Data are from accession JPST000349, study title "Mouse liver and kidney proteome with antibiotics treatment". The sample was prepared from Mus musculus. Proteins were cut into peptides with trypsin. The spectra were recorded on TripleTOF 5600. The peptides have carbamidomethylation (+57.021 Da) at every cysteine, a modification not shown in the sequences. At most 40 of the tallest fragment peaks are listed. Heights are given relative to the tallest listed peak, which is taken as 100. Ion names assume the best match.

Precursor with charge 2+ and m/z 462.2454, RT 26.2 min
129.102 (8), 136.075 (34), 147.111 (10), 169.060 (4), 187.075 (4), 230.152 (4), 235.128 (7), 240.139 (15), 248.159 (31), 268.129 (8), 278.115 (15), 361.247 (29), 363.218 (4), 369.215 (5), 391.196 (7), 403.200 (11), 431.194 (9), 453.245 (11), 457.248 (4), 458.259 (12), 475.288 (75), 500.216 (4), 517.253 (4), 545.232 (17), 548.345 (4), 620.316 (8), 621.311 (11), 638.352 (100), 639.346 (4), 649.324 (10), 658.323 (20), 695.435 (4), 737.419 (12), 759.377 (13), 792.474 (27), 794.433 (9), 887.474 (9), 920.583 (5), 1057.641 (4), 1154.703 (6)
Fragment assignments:
- y1-H2O, 129.102
- imm(Y), 136.075
- y1, 147.111
- b2-H2O, 169.060
- b2, 187.075
- y2-H2O, 230.152
- y2, 248.159
- b3-H2O, 268.129
- int YN, 278.115
- y3, 361.247
- y6++, 369.215
- int YNL, 391.196
- b4-H2O, 431.194
- parent-H2O++, 453.245
- y4-NH3, 458.259
- y4, 475.288
- b5-H2O, 545.232
- y5, 638.352
- b6-H2O, 658.323
- y6, 737.419
- b7-H2O, 759.377
- y7, 794.433
Likeliest peptide: EGVYNLTK
Estimated probability: 0.99
Mods: none | Monoisotopic mass: 922.4760 Da | Precursor mass error: +0.3 ppm | Explained intensity: 76% | Protein: Peroxisomal trans-2-enoyl-CoA reductase (Pecr, Q99MZ7) | Protein positions: 176-183 | Organism: Mus musculus | Measured neutral mass: 922.476 Da